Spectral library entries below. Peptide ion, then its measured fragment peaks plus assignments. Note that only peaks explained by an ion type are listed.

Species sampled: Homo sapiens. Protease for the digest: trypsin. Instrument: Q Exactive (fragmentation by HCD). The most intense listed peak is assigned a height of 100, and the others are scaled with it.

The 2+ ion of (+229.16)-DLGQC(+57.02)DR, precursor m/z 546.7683
133.043	7	C(cam) immonium
158.092	11	y1-NH3
175.119	95	y1
230.170	26	whole tag
273.119	7	y2-NH3
290.148	4	y2
345.197	61	b1
430.285	6	a2
433.149	5	y3-NH3
450.177	6	y3
458.279	19	b2
515.300	35	b3
615.370	16	a4
635.257	18	y5
643.362	33	b4
748.341	100	y6
918.424	33	b6
Confidence: 99%

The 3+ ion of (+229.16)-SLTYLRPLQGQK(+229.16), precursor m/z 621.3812
136.076	12	Y immonium
230.170	100	whole tag
289.208	4	a1
317.203	18	b1
376.276	30	y1
402.291	3	a2
430.286	10	b2
482.294	7	b6^2+
504.335	6	y2
513.325	3	b3-H2O
531.334	18	b3
561.356	27	y3
666.404	9	y9^2+
672.388	10	y4-NH3
676.386	3	b4-H2O
689.415	10	y4
694.398	18	b4
773.474	3	y11^2+
773.970	4	y11^2+ M+1
779.485	3	a5
802.499	6	y5
807.475	3	b5
899.554	19	y6
946.557	14	b6-NH3
Confidence: 99%

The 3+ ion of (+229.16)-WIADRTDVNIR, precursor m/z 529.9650
158.092	10	y1-NH3
159.092	20	W immonium
175.119	62	y1
214.119	4	int(VN)
230.170	100	whole tag
271.176	3	y2-NH3
288.203	10	y2
373.182	4	int(DRT)
385.218	4	y3-NH3
388.254	9	a1
402.247	12	y3
416.249	34	b1
428.735	8	y7-NH3^2+
436.253	7	b5^2+
437.249	49	y7^2+
501.314	65	y4
535.281	4	b7-H2O^2+
544.290	69	b7^2+
586.822	7	y10^2+
593.828	7	b8^2+
594.326	7	b8^2+ M+1
600.372	13	b3
616.339	19	y5
650.846	41	b9^2+
715.396	31	b4
717.387	38	y6
854.475	4	b5-NH3
856.464	4	y7-NH3
971.489	4	y8-NH3
1042.524	14	y9-NH3
1070.544	4	b7-NH3
1155.608	12	y10-NH3
Confidence: 99%